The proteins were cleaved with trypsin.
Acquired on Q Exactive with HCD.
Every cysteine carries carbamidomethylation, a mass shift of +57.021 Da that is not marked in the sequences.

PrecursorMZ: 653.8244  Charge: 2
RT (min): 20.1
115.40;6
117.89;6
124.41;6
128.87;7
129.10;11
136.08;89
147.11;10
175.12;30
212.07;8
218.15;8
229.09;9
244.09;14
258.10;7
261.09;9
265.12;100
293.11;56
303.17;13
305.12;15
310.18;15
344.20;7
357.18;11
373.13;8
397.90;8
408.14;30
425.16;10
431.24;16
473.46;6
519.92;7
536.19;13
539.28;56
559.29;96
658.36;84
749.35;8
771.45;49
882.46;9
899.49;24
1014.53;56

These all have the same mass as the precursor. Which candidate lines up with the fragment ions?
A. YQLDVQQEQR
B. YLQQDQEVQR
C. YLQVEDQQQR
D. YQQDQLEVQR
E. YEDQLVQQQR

Answer E: YEDQLVQQQR. In terms of matched b and y ions, the counts are 2 for A, 2 for B, 4 for C, 2 for D and 10 for E.

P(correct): 99%
Assigned peaks: 265.12 (a2), 559.29 (y4), 136.08 (Y immonium), 658.36 (y5), 1014.53 (y8), 293.11 (b2), 771.45 (y6), 175.12 (y1), 408.14 (b3), 431.24 (y3), 244.09 (int DQ), 536.19 (b4), 303.17 (y2), 357.18 (int DQL), 373.13 (int EDQ)